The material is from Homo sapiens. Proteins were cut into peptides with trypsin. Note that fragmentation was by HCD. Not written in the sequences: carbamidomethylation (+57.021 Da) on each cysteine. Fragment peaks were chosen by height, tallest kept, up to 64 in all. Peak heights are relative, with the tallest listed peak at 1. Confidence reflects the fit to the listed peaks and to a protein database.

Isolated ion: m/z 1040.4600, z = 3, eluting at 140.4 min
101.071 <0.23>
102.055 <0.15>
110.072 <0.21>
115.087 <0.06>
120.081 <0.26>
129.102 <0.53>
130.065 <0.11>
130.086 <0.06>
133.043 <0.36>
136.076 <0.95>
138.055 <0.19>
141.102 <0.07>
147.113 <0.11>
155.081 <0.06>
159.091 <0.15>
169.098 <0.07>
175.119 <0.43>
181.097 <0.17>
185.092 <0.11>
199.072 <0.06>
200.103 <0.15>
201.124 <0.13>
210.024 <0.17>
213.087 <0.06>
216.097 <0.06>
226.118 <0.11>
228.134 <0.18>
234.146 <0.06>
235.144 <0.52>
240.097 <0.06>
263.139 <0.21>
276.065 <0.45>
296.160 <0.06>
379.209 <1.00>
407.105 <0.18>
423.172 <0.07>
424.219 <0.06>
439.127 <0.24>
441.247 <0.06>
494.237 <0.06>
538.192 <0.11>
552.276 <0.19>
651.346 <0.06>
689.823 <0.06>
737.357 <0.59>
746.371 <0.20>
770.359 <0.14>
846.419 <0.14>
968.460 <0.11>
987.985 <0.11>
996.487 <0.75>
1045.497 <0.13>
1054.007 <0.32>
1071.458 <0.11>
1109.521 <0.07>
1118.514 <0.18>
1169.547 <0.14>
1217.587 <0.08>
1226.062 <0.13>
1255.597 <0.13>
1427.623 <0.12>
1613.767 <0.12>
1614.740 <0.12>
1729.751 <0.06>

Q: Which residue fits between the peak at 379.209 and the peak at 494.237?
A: Between the peaks lies a gap of 115.028, matching aspartate (D), for which the residue mass is 115.027.

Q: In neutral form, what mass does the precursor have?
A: 3118.358 Da, from (m/z − 1.00728) × 3.

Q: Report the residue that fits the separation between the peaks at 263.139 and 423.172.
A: Difference 160.033, in line with cysteine (C) with carbamidomethylation (residue mass 160.031).

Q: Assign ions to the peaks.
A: 175.119 y1+ | 379.209 y3+ | 494.237 y4+ | 737.357 y7+ | 689.823 y12++ | 746.371 y13++ | 846.419 y15++ | 996.487 y18++ | 1054.007 y19++ | 1118.514 y20++ | 1226.062 y22++ | 263.139 b2+ | 423.172 b3+ | 538.192 b4+ | 987.985 y18-NH3++ | 1045.497 y19-NH3++ | 1109.521 y20-H2O++ | 235.144 a2+ | 201.124 internal TV | 216.097 internal NT | 276.065 internal CD | 407.105 internal CDM | 439.127 internal YCD | 101.071 imm(Q) | 102.055 imm(E) | 120.081 imm(F) | 133.043 imm(C(cam)) | 136.076 imm(Y) | 159.091 imm(W)

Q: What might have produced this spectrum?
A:
1. VYCDMNTEN[Deamidated]GGWTVIQNRQDGSVDFGR (99%)